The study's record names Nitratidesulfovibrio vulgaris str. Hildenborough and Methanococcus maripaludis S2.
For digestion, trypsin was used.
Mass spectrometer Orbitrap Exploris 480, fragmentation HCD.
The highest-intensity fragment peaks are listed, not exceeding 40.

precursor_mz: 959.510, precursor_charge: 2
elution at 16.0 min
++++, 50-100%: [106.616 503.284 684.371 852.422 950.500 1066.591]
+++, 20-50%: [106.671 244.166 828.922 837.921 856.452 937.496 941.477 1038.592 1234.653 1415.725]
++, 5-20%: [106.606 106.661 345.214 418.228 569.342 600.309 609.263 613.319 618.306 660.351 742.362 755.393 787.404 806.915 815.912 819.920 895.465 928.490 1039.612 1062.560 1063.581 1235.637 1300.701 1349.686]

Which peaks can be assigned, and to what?
  244.166 y(2)
  345.214 y(3)
  503.284 y(5)
  569.342 b(5)
  609.263 int. PHDGTT
  618.306 y(6)
  684.371 b(6)
  787.404 b(15)^2
  828.922 b(16)-H2O^2
  837.921 b(16)^2
  852.422 y(8)
  856.452 b(8)
  950.500 prec-H2O^2
  1038.592 a(10)
  1062.560 y(10)
  1066.591 b(10)
  1234.653 y(12)
  1300.701 b(12)
  1349.686 y(13)
  1415.725 b(13)

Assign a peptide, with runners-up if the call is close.
IGRIEDATPIPHDGTTPK - 0.99

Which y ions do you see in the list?
y2, y3, y5, y6, y8, y10, y12 and y13.